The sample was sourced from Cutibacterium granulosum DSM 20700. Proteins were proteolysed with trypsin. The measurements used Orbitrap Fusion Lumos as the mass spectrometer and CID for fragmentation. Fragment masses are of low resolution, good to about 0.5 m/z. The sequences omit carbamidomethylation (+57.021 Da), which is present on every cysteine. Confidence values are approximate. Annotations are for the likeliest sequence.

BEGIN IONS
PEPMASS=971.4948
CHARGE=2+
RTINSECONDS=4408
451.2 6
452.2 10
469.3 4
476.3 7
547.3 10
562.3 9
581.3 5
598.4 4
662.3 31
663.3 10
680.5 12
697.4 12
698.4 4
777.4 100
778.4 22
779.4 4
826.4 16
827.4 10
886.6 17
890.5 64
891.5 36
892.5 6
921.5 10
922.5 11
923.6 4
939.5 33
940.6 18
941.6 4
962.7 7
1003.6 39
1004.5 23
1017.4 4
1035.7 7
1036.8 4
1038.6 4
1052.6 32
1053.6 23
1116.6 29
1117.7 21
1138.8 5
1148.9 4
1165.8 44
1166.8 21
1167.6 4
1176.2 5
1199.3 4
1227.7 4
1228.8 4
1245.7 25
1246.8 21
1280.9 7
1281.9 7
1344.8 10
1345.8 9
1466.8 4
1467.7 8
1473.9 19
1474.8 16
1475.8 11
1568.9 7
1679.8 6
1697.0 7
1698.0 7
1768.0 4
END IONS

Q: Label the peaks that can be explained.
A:
m/z 451.2: b5-H2O
m/z 452.2: b5-NH3
m/z 469.3: b5
m/z 476.3: y4
m/z 547.3: y5
m/z 581.3: b6-NH3
m/z 598.4: b6
m/z 662.3: y6
m/z 663.3: y6 13C
m/z 680.5: b7-NH3
m/z 697.4: b7
m/z 698.4: b7 13C
m/z 777.4: y7
m/z 778.4: y7 13C
m/z 826.4: b8
m/z 827.4: b8 13C
m/z 890.5: y8
m/z 891.5: y8 13C
m/z 921.5: b9-H2O
m/z 922.5: b9-NH3
m/z 923.6: b9-NH3 13C
m/z 939.5: b9
m/z 940.6: b9 13C
m/z 962.7: prec-H2O++
m/z 1003.6: y9
m/z 1004.5: y9 13C
m/z 1035.7: b10-NH3
m/z 1036.8: b10-NH3 13C
m/z 1052.6: b10
m/z 1053.6: b10 13C
m/z 1116.6: y10
m/z 1117.7: y10 13C
m/z 1165.8: b11
m/z 1166.8: b11 13C
m/z 1227.7: y11-H2O
m/z 1228.8: y11-NH3
m/z 1245.7: y11
m/z 1246.8: y11 13C
m/z 1280.9: b12
m/z 1281.9: b12 13C
m/z 1344.8: y12
m/z 1345.8: y12 13C
m/z 1466.8: b14
m/z 1473.9: y13
m/z 1474.8: y13 13C
m/z 1679.8: b16-NH3
m/z 1697.0: b16
m/z 1698.0: b16 13C
m/z 1768.0: b17

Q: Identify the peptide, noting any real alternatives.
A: GNPTVEVEIILDDATEAR
Reliability: firm

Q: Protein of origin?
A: Enolase (eno, U1F899), residues 17 to 34.

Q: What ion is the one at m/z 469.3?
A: The peak at m/z 469.3 is the ion b5, which here means the first 5 residues (GNPTV), charge 1+.

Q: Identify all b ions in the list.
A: b5, b6, b7, b8, b9, b10, b11, b12, b14, b16 and b17.

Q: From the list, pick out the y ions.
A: y4, y5, y6, y7, y8, y9, y10, y11, y12 and y13.